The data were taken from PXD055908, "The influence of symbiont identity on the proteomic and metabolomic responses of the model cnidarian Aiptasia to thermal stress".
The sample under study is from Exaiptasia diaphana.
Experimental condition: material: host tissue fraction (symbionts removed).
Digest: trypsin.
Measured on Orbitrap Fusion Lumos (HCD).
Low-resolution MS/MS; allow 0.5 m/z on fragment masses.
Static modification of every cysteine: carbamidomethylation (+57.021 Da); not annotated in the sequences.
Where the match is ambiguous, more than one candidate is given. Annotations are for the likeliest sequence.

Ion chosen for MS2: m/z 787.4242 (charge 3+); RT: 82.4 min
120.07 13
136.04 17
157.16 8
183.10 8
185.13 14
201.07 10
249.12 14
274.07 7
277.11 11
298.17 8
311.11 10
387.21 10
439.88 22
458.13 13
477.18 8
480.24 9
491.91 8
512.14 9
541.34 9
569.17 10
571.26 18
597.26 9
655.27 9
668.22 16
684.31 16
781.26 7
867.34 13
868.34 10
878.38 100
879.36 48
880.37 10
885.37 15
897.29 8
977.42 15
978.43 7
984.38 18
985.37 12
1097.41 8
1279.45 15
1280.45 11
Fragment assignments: 597.26 y5, 668.22 y6, 781.26 y7, 878.38 y8, 439.88 y8(2+), 977.42 y9, 1279.45 y12, 185.13 b2, 298.17 b3, 458.13 b4, 571.26 b5, 684.31 b6, 885.37 b8, 491.91 b9(2+), 541.34 b10(2+), 867.34 b8-18, 136.04 Y immonium, 879.36 y8 13C, 978.43 y9 13C, 1280.45 y12 13C
Peptide call: AIICIISNPVNSTVPIASEAYK
Confidence: 99%
Theoretical neutral mass: 2359.2457 Da | Error: +2.1 ppm | Backbone bonds with an ion: 13 of 21 | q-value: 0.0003 | Protein's organism: Exaiptasia diaphana | Neutral mass: 2359.251 Da | Order not shown by the fragments: A1-I2, S7-N8, N11-T13, S18-K22